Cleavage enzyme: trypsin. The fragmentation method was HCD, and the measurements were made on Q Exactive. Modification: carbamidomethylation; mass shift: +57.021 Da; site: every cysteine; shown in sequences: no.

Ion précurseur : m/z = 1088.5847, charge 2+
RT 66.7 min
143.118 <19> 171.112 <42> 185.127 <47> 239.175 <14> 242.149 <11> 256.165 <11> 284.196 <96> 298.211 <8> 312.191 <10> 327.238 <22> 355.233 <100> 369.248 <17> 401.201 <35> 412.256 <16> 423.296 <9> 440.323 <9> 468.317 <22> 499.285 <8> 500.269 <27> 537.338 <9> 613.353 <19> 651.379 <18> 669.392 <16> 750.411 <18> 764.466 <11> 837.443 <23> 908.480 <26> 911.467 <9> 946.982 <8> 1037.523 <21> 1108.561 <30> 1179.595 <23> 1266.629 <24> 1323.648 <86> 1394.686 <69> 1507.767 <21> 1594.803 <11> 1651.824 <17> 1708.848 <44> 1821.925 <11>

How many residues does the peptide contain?
23 residues.

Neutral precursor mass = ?
Subtract 1.00728 from the m/z and multiply the result by 2: 2175.155 Da.

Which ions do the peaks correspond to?
y1 +R(+10.01) 185.127, y3 +TD 401.201, y4 +V 500.269, y5 +L 613.353, y6 +H 750.411, y7 +S 837.443, y8 +A 908.480, y9 +E 1037.523, y10 +A 1108.561, y11 +A 1179.595, y12 +S 1266.629, y13 +G 1323.648, y14 +A 1394.686, y15 +L 1507.767, y16 +S 1594.803, y17 +G 1651.824, y18 +G 1708.848, y19 +L 1821.925, y19++ 911.467, y20++ +A 946.982, b2 +AV 171.112, b3 +L 284.196, b4 +A 355.233, b5 +L 468.317, b8 +GGS 669.392, b8-H2O 651.379, b9-H2O 764.466, a2 143.118, a4 327.238, a5 440.323, int(ALG) 242.149, int(LAL) 298.211

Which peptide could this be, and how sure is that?
AVLALGGSLAGSAAEASHLVTDR(+10.01)
Confidence: 0.99

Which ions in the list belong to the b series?
b2, b3, b4, b5 and b8.

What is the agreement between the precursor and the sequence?
Calculated m/z: 1088.5834; error: +1.2 ppm.